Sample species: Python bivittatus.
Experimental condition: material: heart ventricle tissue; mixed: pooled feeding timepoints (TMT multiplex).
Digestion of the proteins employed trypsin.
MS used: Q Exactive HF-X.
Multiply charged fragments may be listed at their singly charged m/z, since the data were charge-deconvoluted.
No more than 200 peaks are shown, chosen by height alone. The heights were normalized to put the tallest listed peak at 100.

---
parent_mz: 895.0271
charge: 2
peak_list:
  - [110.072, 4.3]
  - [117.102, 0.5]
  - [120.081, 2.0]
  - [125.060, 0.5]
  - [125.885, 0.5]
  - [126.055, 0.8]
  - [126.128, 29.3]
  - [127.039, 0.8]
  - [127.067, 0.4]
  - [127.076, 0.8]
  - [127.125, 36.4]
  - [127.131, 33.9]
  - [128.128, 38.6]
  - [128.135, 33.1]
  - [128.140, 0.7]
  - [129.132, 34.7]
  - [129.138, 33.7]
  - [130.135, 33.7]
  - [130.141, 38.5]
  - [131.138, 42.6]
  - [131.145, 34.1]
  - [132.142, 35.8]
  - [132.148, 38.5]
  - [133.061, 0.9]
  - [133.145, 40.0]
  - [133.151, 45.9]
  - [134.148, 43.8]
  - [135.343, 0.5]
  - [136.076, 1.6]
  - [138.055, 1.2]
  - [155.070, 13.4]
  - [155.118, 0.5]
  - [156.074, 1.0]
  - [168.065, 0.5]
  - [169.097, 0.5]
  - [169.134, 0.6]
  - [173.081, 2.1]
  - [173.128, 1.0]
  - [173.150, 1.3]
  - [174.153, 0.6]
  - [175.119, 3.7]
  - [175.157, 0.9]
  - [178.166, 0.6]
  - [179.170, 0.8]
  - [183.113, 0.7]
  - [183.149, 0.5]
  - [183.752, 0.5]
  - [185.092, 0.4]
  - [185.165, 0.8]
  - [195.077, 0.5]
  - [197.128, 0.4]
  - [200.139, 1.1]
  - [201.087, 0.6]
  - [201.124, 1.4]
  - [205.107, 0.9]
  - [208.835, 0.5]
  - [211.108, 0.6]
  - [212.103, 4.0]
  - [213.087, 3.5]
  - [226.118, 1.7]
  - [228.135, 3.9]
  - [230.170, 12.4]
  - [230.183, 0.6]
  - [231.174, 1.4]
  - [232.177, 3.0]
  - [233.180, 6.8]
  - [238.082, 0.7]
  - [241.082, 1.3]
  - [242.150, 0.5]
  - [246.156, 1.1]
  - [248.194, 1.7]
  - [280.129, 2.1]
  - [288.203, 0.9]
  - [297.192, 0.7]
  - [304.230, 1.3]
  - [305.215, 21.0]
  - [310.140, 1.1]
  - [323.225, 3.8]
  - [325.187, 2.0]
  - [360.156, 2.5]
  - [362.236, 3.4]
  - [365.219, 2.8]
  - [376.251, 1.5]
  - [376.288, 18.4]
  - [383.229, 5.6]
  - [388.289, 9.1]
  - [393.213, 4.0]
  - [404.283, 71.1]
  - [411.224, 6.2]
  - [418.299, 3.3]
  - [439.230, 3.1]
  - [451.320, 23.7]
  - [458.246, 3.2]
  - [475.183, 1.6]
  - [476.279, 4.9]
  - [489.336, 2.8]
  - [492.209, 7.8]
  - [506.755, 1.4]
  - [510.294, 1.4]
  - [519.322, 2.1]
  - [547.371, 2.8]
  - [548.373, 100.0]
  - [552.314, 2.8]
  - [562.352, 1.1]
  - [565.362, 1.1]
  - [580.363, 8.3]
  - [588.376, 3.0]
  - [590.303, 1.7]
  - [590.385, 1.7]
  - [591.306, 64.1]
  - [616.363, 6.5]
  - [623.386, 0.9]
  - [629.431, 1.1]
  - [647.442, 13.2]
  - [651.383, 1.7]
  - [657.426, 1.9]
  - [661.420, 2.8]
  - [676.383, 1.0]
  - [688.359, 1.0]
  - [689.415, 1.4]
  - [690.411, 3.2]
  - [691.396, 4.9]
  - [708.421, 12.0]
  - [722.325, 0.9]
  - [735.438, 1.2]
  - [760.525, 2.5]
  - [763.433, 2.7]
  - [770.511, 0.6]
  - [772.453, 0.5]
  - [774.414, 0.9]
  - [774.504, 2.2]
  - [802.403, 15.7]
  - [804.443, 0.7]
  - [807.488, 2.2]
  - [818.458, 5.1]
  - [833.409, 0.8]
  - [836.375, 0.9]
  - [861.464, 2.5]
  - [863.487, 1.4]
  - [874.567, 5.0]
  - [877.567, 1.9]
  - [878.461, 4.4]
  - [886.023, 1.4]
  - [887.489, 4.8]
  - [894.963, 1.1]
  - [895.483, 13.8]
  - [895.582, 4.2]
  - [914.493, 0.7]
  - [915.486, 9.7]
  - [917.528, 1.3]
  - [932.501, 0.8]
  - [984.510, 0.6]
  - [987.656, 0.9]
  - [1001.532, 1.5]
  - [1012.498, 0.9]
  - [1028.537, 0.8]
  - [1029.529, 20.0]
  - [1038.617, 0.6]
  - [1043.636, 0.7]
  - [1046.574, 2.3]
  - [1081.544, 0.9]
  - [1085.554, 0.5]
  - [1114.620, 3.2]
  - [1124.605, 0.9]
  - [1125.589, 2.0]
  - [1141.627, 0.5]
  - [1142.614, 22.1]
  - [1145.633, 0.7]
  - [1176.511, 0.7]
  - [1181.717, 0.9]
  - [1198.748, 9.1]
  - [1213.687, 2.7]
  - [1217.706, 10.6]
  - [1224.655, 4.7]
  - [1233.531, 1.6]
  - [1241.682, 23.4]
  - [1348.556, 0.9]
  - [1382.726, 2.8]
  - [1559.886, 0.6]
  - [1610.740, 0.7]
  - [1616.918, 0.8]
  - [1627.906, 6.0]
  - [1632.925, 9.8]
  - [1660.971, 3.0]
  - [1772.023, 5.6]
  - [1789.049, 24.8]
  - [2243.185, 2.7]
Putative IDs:
- [+304.2071]-GNDPNINIVPK[+304.2071] (confident)
Calculated monoisotopic mass: 1788.0391 Da; Error: +0.3 ppm; Cleavages seen: 10 of 10; From protein: Protein PRRC2C isoform X1 (PRRC2C, A0A9F5MTV7); Residues: 72-82; Measured neutral mass: 1788.040 Da
Fragment annotation:
451.320,y1
548.373,y2
647.442,y3
760.525,y4
874.567,y5
987.656,y6
1198.748,y8
362.236,b1
476.279,b2
591.306,b3
688.359,b4
802.403,b5
915.486,b6
1029.529,b7
1142.614,b8
1241.682,b9
629.431,y3-H2O
1181.717,y8-NH3
1012.498,b7-NH3
1124.605,b8-H2O
1125.589,b8-NH3
1224.655,b9-NH3
887.489,a6
1001.532,a7
1114.620,a8
1213.687,a9
886.023,prec-H2O²⁺
1789.049,prec
169.134,int(VP-CO)
185.092,int(DP-CO)
197.128,int(VP)
200.139,int(NI-CO)
212.103,int(PN)
213.087,int(DP)
228.135,int(NI)
325.187,int(PNI)
439.230,int(PNIN)
552.314,int(PNINI)
651.383,int(PNINIV)
305.215,intact tag
126.128,reporter
127.125,reporter
127.131,reporter
128.128,reporter
128.135,reporter
128.140,reporter
129.132,reporter
129.138,reporter
130.135,reporter
130.141,reporter
131.138,reporter
131.145,reporter
132.142,reporter
132.148,reporter
133.145,reporter
133.151,reporter
134.148,reporter